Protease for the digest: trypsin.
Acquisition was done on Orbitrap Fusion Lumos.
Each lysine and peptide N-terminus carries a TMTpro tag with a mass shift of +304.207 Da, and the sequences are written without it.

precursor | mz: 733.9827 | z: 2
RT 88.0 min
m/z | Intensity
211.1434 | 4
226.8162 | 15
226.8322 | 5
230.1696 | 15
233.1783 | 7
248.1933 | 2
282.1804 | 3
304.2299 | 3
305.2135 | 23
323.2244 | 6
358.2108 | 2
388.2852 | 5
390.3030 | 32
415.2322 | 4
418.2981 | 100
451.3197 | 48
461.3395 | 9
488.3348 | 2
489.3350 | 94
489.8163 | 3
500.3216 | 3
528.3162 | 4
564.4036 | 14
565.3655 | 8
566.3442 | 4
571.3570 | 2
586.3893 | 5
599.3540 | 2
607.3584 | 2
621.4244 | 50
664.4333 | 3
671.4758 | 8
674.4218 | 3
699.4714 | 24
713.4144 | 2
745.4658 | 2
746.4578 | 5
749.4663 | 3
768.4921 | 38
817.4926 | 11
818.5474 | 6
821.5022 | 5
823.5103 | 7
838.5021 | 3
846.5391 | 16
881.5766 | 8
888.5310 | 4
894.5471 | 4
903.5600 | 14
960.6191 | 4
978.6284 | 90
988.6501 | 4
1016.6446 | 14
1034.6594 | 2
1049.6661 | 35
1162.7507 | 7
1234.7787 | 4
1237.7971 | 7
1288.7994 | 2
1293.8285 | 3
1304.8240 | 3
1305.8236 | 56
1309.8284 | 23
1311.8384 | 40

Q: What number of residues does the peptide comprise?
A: It contains 8 residues.

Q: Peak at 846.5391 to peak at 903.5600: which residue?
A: Gap: 57.0209 | Match: glycine (G) | Residue mass: 57.0215

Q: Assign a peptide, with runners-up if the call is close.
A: LAPLFGLK
Confidence: confident
Could also be: none

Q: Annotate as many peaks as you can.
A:
int PL 211.1434
int APL 282.1804
tag ion 305.2135
int PLF 358.2108
a1 390.3030
int PLFG 415.2322
b1 418.2981
y1 451.3197
a2 461.3395
b2 489.3350
y6++ 489.8163
int PLFGL 528.3162
y2 564.4036
b3 586.3893
y3 621.4244
a4 671.4758
b4 699.4714
y4 768.4921
a5 818.5474
b5 846.5391
y5 881.5766
b6 903.5600
y6 978.6284
a7 988.6501
b7 1016.6446
y7 1049.6661

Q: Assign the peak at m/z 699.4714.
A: Assignment for m/z 699.4714: b4, i.e. the first 4 residues (LAPL), charge 1+.

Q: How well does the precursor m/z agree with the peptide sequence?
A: The calculated m/z is 733.9832, so the error is -0.6 ppm.

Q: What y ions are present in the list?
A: y1, y2, y3, y4, y5, y6 and y7.